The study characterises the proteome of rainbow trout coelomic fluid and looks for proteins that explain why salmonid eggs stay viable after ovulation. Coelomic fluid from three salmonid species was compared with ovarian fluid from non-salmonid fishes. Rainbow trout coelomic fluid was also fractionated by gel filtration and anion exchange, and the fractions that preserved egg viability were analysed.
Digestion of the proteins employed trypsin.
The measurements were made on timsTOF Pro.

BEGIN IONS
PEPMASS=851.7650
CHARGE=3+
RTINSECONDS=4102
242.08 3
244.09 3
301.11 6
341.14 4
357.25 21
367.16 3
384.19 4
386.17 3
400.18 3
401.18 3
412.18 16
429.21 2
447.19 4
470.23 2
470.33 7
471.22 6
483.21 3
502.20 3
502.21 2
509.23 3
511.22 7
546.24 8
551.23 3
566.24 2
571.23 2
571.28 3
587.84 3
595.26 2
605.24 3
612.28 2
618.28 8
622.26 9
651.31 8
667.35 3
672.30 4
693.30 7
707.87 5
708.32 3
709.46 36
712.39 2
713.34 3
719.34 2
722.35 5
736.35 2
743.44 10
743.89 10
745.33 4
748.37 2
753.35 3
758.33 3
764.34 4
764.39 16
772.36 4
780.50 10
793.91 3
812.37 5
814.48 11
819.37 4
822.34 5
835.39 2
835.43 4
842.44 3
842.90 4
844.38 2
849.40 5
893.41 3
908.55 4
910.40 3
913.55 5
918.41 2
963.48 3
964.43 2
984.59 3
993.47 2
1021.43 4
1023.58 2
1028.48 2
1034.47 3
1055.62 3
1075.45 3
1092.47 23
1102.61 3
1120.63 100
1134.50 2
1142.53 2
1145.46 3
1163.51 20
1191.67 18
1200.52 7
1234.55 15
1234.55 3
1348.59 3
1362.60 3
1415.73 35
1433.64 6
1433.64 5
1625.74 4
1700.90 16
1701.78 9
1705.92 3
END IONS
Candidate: NEGVAFGM(ox)AQAAAQAPDQAPAAIPLK
Certainty: 99%
Other candidates: none
Precursor mass error: +1.5 ppm
Bonds covered: 18 of 25
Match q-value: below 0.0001
Explained peaks:
  244.09 b2
  301.11 b3
  341.14 internal PDQ
  357.25 y3
  400.18 b4
  412.18 internal QAPD
  470.33 y4
  471.22 b5
  509.23 internal PDQAP
  587.84 y12-NH3 2+
  618.28 b6
  709.46 y7
  780.50 y8
  822.34 b8
  908.55 y9
  1021.43 b10
  1023.58 y10
  1028.48 b11-CH4SO
  1075.45 b11-NH3
  1092.47 b11
  1102.61 y11-H2O
  1120.63 y11
  1163.51 b12
  1191.67 y12
  1234.55 b13
  1362.60 b14
  1433.64 b15
Likely interfering peptide: ITAPDM(ox)AAVAGAANVAIK (2+), giving y8 743.44, y9 814.48, y10 913.55, y12 1055.62